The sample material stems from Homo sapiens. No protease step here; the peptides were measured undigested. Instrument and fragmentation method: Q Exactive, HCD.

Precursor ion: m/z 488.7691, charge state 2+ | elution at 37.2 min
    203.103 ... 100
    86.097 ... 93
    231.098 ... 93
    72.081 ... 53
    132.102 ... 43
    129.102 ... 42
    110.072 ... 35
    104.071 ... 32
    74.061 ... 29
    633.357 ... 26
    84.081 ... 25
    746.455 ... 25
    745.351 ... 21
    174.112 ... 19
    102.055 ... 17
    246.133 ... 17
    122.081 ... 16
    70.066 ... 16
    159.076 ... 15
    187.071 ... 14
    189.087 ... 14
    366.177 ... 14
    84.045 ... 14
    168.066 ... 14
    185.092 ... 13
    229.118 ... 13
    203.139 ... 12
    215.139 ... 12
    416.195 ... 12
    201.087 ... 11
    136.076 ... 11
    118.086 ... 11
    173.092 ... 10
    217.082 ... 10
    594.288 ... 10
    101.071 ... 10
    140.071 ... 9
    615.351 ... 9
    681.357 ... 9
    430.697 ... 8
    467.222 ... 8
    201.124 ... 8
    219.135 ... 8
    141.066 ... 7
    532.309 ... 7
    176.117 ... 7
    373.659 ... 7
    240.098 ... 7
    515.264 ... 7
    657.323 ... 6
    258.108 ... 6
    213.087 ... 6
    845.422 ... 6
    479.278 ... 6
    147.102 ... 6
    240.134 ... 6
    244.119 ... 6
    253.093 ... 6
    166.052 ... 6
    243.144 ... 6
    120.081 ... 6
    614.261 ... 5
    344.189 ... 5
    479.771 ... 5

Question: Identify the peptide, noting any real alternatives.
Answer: TEITNKSAL
Estimated confidence: confident

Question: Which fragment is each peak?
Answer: a1+ = 74.06, imm E-H2O = 84.05, imm K-NH3 = 84.08, imm L/I = 86.10, imm E = 102.06, y1+ = 132.10, internal SA-H2O = 141.07, internal SA = 159.08, y4-NH3++ = 201.12, a2+ = 203.10, y2+ = 203.14, b2-H2O+ = 213.09, internal IT = 215.14, b2+ = 231.10, internal NK = 243.14, b6++ = 344.19, y5+ = 532.31, y6-H2O+ = 615.35, y6+ = 633.36